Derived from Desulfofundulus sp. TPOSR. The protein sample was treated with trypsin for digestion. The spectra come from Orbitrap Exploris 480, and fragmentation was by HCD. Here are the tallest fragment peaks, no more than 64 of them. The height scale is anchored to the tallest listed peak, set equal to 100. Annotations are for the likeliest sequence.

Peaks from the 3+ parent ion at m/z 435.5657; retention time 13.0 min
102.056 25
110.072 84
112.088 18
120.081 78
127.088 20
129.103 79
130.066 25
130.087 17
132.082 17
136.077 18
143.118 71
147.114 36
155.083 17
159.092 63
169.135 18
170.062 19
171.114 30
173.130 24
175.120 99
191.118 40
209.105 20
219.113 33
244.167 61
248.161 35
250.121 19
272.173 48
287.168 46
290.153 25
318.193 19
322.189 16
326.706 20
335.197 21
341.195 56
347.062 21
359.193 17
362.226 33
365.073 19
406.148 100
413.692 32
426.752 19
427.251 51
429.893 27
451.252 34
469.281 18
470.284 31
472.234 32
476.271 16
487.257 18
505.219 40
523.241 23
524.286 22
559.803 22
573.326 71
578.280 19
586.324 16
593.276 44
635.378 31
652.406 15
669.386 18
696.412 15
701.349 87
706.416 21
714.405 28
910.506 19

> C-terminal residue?
Lysine (K).

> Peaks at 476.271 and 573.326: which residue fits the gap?
Observed 97.055, residue mass 97.053, matched to proline (P).

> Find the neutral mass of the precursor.
Applying (m/z − 1.00728) × 3 yields 1303.675 Da.

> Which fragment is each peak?
imm E = 102.056; imm H = 110.072; y(1)-H2O = 129.103; y(1)-NH3 = 130.087; y(1) = 147.114; imm W = 159.092; y(2) = 248.161; y(5)++ = 287.168; y(3)-H2O = 359.193; precursor-NH3+++ = 429.893; y(4) = 476.271; y(9)++ = 524.286; y(10)++ = 559.803; y(5) = 573.326; y(8) = 910.506

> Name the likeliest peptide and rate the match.
#1 WAHSLHPVETK - high, 99%

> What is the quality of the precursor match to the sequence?
m/z (calc) = 435.5630; error = +6.1 ppm.

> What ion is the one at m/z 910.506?
mz=910.506; ion=y(8); description=the last 8 residues (SLHPVETK), charge 1+

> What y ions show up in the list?
y1, y2, y4, y5, y8, y9 and y10.

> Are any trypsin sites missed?
None present.